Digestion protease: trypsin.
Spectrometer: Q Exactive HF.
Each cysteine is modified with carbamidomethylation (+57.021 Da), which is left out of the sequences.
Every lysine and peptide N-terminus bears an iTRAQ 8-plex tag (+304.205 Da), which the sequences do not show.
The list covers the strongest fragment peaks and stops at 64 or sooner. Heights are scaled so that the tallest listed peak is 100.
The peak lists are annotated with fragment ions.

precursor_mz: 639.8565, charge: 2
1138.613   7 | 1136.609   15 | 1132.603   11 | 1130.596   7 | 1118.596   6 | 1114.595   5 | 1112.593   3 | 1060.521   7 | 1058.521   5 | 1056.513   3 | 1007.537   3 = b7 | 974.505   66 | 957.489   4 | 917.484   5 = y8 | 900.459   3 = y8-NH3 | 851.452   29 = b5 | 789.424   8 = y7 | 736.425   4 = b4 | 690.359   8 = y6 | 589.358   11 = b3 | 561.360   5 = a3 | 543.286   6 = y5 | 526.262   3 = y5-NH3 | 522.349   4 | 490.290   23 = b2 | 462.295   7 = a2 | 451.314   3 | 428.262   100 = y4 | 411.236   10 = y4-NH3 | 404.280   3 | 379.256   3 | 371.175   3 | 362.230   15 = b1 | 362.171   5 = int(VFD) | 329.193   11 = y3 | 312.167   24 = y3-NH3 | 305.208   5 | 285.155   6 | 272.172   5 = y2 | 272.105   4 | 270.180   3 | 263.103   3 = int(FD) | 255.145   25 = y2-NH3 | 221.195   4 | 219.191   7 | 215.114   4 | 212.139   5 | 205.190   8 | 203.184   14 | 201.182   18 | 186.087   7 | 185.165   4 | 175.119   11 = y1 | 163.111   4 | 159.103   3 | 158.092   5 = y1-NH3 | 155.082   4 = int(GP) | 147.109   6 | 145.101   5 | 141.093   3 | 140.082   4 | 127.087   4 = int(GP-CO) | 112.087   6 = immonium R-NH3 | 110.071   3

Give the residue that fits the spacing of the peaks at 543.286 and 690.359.
The residue mass of phenylalanine (F) is 147.068, which matches the gap of 147.073.

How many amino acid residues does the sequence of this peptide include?
It contains 9 residues.

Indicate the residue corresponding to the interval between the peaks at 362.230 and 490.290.
The gap amounts to 128.060; the matching residue is glutamine (Q) at residue mass 128.059.

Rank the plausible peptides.
GQVFDVGPR
Confidence: secure, 99%

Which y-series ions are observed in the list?
y1, y2, y3, y4, y5, y6, y7 and y8.

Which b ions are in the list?
b1, b2, b3, b4, b5 and b7.

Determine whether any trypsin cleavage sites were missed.
No missed sites.

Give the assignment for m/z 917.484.
At m/z 917.484: y8, corresponding to the last 8 residues (QVFDVGPR), charge 1+.